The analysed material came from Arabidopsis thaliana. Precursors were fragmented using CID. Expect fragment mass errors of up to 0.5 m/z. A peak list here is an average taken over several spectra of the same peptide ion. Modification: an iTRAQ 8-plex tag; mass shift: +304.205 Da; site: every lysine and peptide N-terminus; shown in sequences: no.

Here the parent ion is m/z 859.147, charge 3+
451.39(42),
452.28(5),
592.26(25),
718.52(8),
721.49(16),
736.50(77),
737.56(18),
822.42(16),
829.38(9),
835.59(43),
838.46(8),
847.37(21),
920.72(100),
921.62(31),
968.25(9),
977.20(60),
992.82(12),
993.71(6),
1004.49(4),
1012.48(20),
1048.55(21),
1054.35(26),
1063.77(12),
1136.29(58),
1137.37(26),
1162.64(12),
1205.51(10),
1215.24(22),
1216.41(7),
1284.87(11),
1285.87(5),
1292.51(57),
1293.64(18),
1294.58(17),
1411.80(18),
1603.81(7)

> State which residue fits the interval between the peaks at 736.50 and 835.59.
The observed gap, 99.09, agrees with the residue mass of valine (V), 99.07.

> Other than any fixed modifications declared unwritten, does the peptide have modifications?
No reportable modification.

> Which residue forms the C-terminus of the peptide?
That is lysine (K).

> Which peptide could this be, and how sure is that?
ATDETPELMPLTHVLATK
Match confidence: 0.99

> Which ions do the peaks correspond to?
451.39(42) [y1+],
452.28(5) [y1+ 13C],
592.26(25) [b3+],
718.52(8) [y4-H2O+],
721.49(16) [b4+],
736.50(77) [y4+],
737.56(18) [y4+ 13C],
822.42(16) [b5+],
829.38(9) [y12++],
835.59(43) [y5+],
838.46(8) [none],
847.37(21) [none],
920.72(100) [b14++],
921.62(31) [none],
968.25(9) [b15-H2O++],
977.20(60) [b15++],
992.82(12) [y15++],
993.71(6) [none],
1004.49(4) [none],
1012.48(20) [b16++],
1048.55(21) [b7+],
1054.35(26) [b17-H2O++],
1063.77(12) [none],
1136.29(58) [none],
1137.37(26) [none],
1162.64(12) [none],
1205.51(10) [none],
1215.24(22) [none],
1216.41(7) [none],
1284.87(11) [none],
1285.87(5) [none],
1292.51(57) [b9+],
1293.64(18) [b9+ 13C],
1294.58(17) [none],
1411.80(18) [none],
1603.81(7) [b12+]

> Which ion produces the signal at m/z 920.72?
The peak at m/z 920.72 is b14++: the first 14 residues (ATDETPELMPLTHV), charge 2+.